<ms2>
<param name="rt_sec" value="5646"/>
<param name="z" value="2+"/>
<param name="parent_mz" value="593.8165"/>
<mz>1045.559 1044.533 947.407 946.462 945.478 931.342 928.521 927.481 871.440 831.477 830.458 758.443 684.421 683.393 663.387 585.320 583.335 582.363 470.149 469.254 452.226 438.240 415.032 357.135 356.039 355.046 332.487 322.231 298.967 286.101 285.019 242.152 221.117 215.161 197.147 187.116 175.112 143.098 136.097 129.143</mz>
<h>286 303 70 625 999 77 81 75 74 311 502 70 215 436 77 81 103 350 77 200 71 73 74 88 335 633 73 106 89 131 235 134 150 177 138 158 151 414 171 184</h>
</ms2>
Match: AAVDFTLFFR (firm)
Formula: C58H83N13O14
Theoretical neutral mass: 1185.6182 Da
Precursor mass error: +0.2 ppm
Share of listed intensity explained: 38%
Bond coverage: 7 of 9
Residues the ladder does not order: none
Peak annotations:
- 175.112: y(1)
- 242.152: b(3)
- 452.226: y(3)-17
- 469.254: y(3)
- 582.363: y(4)
- 585.320: precursor-17(2+)
- 683.393: y(5)
- 830.458: y(6)
- 927.481: y(7)-18
- 945.478: y(7)
- 1044.533: y(8)

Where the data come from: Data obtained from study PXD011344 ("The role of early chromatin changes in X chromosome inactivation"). The sample analysed here came from Mus musculus. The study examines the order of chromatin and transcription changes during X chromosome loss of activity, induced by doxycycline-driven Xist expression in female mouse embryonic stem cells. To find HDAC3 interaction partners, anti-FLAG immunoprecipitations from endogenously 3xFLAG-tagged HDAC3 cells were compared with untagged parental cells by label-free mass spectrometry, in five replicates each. Sample conditions: strain: TX1072 female embryonic stem cell line or derived clone; material: embryonic stem cell nuclear extract; extract: anti-FLAG immunoprecipitation, on-bead digest. Enzymatic digestion was performed using trypsin. MS2 spectra: HCD, acquired on Orbitrap Fusion.